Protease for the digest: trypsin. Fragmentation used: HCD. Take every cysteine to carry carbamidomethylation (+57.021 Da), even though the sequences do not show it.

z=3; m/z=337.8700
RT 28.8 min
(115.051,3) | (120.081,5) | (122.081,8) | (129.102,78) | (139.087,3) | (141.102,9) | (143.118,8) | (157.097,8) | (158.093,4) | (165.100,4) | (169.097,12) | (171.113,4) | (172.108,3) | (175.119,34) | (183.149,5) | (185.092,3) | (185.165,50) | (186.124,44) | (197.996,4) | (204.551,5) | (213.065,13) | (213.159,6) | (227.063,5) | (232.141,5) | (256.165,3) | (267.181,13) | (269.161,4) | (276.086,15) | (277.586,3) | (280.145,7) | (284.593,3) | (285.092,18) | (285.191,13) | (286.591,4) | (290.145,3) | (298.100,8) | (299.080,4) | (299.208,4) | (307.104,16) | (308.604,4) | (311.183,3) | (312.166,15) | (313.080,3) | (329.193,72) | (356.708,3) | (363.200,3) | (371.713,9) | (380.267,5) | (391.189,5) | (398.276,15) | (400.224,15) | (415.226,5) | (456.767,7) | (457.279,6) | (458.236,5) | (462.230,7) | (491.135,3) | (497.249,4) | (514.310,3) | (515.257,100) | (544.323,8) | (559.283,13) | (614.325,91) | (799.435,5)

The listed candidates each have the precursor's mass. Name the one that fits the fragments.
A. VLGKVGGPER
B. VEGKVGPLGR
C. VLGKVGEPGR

VLGKVGEPGR, labeled C.

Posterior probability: 99%
Annotation: 175.119 y1 | 232.141 y2 | 329.193 y3 | 165.100 y3^2 | 458.236 y4 | 515.257 y5 | 614.325 y6 | 371.713 y7^2 | 799.435 y8 | 400.224 y8^2 | 456.767 y9^2 | 213.159 b2 | 398.276 b4 | 158.093 y1-NH3 | 311.183 y3-H2O | 312.166 y3-NH3 | 497.249 y5-H2O | 363.200 y7-NH3^2 | 380.267 b4-H2O | 185.165 a2 | 129.102 int. VG-CO | 143.118 int. LG-CO | 157.097 int. VG | 171.113 int. LG | 186.124 int. GK | 285.191 int. GKV | 299.208 int. LGK